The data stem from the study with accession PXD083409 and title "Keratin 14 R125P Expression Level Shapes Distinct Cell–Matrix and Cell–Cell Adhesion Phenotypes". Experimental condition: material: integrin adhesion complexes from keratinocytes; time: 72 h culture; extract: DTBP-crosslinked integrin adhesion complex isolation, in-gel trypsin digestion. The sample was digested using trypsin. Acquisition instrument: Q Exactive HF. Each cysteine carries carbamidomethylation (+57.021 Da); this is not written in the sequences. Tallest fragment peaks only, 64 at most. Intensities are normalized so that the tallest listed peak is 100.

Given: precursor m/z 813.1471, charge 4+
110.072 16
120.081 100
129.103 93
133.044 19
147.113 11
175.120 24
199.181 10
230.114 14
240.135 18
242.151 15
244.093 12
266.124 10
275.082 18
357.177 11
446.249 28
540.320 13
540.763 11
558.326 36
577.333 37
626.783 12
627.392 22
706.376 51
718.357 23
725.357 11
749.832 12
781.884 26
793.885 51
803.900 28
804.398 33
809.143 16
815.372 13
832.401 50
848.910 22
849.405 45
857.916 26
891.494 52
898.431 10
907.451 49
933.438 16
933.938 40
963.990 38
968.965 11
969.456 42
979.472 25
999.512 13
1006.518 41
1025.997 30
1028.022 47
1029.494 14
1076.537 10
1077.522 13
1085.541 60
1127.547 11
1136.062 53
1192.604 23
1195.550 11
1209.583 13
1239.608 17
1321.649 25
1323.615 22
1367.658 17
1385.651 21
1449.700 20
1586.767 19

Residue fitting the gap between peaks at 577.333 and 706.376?
Gap 129.043: glutamate (E), residue mass 129.043.

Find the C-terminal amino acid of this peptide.
Arginine, written R.

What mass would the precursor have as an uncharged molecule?
Using (m/z − 1.00728) × 4, the mass is 3248.559 Da.

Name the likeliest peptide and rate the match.
KTQTVCNFTDGALVQHQEWDGKESTITR (confidence 0.99)

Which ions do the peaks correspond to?
120.081 -> imm. F, 1085.541 -> y19^2, 1136.062 -> y20^2, 891.494 -> y8, 706.376 -> y6, 793.885 -> y13^2, 832.401 -> b7, 907.451 -> y15^2, 1028.022 -> y18^2, 849.405 -> y14-NH3^2, 1006.518 -> y9, 963.990 -> y16^2, 577.333 -> y5, 558.326 -> b5, 446.249 -> y8^2, 857.916 -> y14^2, 979.472 -> b8, 1321.649 -> y11, 175.120 -> y1, 1192.604 -> y10, 718.357 -> b6, 848.910 -> y14-H2O^2, 1323.615 -> b12, 1449.700 -> y12, 1586.767 -> y13, 133.044 -> imm. C(cam), 275.082 -> internal CN, 110.072 -> imm. H, 242.151 -> internal GAL, 1029.494 -> b18^2, 230.114 -> internal TQ, 815.372 -> b7-NH3, 1209.583 -> y21^2, 540.320 -> b5-H2O, 999.512 -> y17^2, 626.783 -> b11^2, 244.093 -> internal DGA, 540.763 -> b9^2, 1195.550 -> b10, 357.177 -> internal DGAL, 1127.547 -> y20-NH3^2, 725.357 -> y12^2, 266.124 -> internal QH, 1076.537 -> y19-H2O^2